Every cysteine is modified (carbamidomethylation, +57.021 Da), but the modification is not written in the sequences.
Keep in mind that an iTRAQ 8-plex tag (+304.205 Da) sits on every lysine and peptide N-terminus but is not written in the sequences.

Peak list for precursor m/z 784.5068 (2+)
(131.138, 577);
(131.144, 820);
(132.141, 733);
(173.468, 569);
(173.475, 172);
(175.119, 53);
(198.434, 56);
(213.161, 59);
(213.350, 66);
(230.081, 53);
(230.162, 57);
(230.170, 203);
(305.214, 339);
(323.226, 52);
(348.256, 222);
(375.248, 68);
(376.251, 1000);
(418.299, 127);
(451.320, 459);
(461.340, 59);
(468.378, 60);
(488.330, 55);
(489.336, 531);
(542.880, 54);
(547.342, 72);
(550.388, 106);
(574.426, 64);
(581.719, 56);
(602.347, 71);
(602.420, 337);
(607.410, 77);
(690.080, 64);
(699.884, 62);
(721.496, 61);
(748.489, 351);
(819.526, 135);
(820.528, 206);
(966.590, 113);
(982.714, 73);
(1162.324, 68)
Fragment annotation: 451.320 [y1 +K] | 550.388 [y2 +V] | 748.489 [y4 +PT] | 819.526 [y5 +A] | 966.590 [y6 +F] | 376.251 [b1 +A] | 489.336 [b2 +I] | 602.420 [b3 +I] | 820.528 [b5 +FA] | 348.256 [a1] | 461.340 [a2] | 574.426 [a3] | 305.214 [intact tag]
Putative peptide: AIIFAPTVK (high, 99%)
PTMs: only the fixed ones
Theoretical neutral mass: 1566.9959 Da
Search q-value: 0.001
Species: Saccharomyces cerevisiae
Stretches of unproven order: P6-T7

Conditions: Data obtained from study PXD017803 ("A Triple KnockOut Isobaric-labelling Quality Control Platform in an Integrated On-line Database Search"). Sample origin: Saccharomyces cerevisiae. Digestion enzyme: trypsin. Fragment ions were generated by HCD.